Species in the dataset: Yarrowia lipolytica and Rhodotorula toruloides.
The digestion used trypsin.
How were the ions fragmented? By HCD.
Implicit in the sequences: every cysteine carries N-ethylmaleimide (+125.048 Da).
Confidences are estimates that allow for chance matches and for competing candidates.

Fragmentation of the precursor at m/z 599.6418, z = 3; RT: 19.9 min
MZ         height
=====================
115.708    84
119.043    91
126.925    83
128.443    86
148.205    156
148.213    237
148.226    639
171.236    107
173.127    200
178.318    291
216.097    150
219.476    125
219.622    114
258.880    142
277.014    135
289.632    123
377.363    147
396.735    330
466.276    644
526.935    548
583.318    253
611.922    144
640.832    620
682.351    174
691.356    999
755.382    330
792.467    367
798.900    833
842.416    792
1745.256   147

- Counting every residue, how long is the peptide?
  Residue count: 17.

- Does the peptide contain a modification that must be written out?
  No modification to report.

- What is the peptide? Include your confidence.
  * LSSQTDSNATPTKPPPR (0.99)

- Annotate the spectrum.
  173.127 (a2); 216.097 (int(SQ)); 396.735 (y7^2); 466.276 (y4); 583.318 (y11^2); 640.832 (y12^2); 682.351 (y13-18^2); 691.356 (y13^2); 755.382 (y14^2); 792.467 (y7); 798.900 (y15^2); 842.416 (y16^2)